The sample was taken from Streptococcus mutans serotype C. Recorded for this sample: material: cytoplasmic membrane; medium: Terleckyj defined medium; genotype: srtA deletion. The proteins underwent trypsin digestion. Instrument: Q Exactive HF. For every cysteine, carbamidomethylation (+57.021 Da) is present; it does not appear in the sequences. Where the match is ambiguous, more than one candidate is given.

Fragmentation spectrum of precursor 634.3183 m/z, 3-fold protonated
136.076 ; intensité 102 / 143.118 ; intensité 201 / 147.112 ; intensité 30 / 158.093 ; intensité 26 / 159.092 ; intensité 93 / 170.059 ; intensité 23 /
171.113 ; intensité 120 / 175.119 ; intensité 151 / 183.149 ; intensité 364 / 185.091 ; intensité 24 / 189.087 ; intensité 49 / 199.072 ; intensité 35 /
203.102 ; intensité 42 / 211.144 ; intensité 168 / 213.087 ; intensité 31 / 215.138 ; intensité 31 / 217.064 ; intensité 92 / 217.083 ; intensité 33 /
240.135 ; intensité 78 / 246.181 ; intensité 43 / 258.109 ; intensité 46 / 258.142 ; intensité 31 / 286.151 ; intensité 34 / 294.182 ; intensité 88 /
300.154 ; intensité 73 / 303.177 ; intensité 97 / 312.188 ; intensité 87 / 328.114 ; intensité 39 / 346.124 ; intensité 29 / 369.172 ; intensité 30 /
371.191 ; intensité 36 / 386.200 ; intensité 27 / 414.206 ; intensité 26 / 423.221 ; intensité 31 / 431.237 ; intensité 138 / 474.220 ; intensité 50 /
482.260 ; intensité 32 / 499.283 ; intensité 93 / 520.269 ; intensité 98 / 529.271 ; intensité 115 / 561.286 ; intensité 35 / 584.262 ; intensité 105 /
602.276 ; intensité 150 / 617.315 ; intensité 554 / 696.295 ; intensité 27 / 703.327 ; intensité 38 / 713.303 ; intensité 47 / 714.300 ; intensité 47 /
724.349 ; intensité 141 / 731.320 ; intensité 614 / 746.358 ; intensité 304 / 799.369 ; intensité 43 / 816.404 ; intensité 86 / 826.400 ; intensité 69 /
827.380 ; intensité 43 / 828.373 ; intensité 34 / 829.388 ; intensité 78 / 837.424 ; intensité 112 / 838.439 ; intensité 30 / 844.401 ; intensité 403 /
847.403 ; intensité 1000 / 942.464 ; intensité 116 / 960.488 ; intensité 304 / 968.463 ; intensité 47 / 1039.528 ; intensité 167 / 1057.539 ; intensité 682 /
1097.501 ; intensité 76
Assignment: DTEKQEIPLTEWQQR
Estimated confidence: very strong, 99%
Elemental formula: C82H129N23O29
Calculated monoisotopic mass: 1899.9327 Da
Error: +0.2 ppm
Backbone bonds with an ion: 13 of 14
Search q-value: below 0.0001
Protein: Cell division protein DivIB (divIB, A0AAX1K0R0)
Residues: 6-20
Protein's organism: Streptococcus mutans
Order not fixed by the main ion series: D1-T2
Fragment ions:
847.403: y6
1057.539: y8
731.320: b6
617.315: y4
844.401: b7
183.149: internal IP-CO
746.358: y5
960.488: y7
211.144: internal IP
1039.528: y8-H2O
175.119: y1
602.276: b5
431.237: y3
529.271: y8²⁺
584.262: b5-H2O
520.269: y8-H2O²⁺
303.177: y2
159.092: imm(W)
499.283: internal KQEI
294.182: internal PLT-H2O
312.188: internal PLT
816.404: a7
240.135: internal EK-H2O
829.388: y6-H2O
826.400: b7-H2O
474.220: b4
189.087: a2
714.300: b6-NH3
713.303: b6-H2O
258.109: internal QE
827.380: b7-NH3
328.114: b3-H2O
703.327: a6
371.191: internal QEI
199.072: b2-H2O
286.151: y2-NH3
217.083: b2
258.142: internal EK
215.138: internal LT
346.124: b3
386.200: internal EKQ
414.206: y3-NH3
158.093: y1-NH3